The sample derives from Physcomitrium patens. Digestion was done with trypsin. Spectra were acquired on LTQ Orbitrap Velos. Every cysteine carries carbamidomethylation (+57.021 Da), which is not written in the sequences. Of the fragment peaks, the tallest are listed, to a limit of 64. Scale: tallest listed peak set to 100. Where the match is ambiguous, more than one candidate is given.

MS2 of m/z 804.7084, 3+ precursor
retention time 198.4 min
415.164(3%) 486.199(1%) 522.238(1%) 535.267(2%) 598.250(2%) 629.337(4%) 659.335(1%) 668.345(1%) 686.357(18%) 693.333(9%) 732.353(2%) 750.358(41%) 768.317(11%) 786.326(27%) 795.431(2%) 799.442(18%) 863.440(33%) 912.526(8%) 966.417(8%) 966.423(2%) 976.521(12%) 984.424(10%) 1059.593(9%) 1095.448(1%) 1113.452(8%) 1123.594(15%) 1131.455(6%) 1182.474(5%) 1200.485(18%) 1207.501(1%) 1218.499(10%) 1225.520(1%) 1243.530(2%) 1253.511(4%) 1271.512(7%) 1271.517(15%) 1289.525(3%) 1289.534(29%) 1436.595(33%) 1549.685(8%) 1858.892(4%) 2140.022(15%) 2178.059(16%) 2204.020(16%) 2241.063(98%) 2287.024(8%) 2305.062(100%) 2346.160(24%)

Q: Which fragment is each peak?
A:
y5 535.27
y7 693.33
y8 750.36
y9 863.44
y10 976.52
y11 1123.59
b5 598.25
b7 786.33
b9 984.42
b10 1131.46
b11 1218.50
b12 1289.53
b13 1436.60
b14 1549.69
y7-CH4SO 629.34
y8-CH4SO 686.36
y8-H2O 732.35
y9-CH4SO 799.44
y10-CH4SO 912.53
y11-CH4SO 1059.59
b7-H2O 768.32
b9-H2O 966.42
b10-H2O 1113.45
b11-H2O 1200.49
b12-H2O 1271.52

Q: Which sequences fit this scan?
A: [Acetyl]-TTEHSSTPTM[Oxidation]SAFIIGGTGM[Oxidation]VGR
Confidence: 99%
Not ruled out: none close